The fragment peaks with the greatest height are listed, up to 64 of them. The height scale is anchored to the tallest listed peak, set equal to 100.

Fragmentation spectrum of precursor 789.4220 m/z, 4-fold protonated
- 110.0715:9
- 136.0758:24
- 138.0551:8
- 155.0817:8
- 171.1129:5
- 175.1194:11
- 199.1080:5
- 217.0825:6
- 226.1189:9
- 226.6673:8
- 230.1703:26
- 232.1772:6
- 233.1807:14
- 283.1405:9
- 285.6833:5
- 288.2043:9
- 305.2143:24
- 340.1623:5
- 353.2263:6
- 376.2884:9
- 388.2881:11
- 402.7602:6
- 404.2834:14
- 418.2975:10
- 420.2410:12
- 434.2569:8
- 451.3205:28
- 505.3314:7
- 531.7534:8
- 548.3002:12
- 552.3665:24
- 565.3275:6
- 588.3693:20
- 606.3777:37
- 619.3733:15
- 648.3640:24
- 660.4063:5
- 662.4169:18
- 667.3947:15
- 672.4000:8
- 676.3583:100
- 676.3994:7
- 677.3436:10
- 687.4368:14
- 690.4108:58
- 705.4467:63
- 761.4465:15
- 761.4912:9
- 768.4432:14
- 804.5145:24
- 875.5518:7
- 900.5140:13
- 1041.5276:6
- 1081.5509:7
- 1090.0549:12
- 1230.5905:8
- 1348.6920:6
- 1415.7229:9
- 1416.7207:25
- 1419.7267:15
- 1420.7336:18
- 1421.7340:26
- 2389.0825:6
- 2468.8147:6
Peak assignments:
451.3205 y1 +K[TMTpro]
552.3665 y2 +T
667.3947 y3 +D
768.4432 y4 +T
1041.5276 y16++
1090.0549 y17++ +P
404.2834 b1 +[TMTpro]-V
505.3314 b2 +T
606.3777 b3 +T
705.4467 b4 +V
804.5145 b5 +V
875.5518 b6 +A
588.3693 b3-H2O
687.4368 b4-H2O
376.2884 a1
283.1405 int PGQ
340.1623 int PGQG
136.0758 imm(Y)
305.2143 whole tag
Peptide matches:
1. [TMTpro]-VTTVVATPGQGPDRPQEVSYTDTK[TMTpro] 99%
Molecular formula: C125[13C]14H226N32[15N]4O46
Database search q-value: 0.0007
Protein match: Glycogen synthase kinase-3 beta (GSK3B, P49841)
Order not fixed by the main ion series: G9-Y20

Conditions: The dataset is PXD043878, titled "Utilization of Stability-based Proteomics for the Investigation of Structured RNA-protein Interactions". The origin of the sample is Homo sapiens. Conditions of this sample: strain: LNCaP; material: nuclear lysate. Digestion of the proteins employed trypsin. Instrument: Orbitrap Exploris 480 (fragmentation by HCD).